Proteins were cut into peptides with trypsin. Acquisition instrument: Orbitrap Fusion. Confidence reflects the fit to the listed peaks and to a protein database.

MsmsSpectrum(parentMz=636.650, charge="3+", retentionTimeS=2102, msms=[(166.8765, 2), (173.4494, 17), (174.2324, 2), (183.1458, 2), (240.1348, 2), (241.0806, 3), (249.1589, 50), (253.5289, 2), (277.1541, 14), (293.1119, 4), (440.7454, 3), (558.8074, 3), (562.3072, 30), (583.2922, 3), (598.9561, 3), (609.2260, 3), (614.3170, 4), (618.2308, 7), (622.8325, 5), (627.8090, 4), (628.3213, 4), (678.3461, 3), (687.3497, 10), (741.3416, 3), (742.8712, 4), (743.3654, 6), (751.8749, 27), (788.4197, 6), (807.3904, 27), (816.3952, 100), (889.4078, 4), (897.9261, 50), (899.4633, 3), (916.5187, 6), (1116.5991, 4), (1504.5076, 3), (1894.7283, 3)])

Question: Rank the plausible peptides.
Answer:
1. LYEEEQAEKGEQAQKK (confidence 99%)

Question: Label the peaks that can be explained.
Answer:
ion	m/z
y14++	816.3952
y15++	897.9261
a2	249.1589
y13++	751.8749
y14-H2O++	807.3904
b2	277.1541
y12++	687.3497
y8	916.5187
y7	788.4197
y13-NH3++	743.3654
y11++	622.8325
y10	1116.5991
y13-H2O++	742.8712
y15-NH3++	889.4078
y11-NH3++	614.3170
YE internal	293.1119
y12-H2O++	678.3461
y10++	558.8074
y15+++	598.9561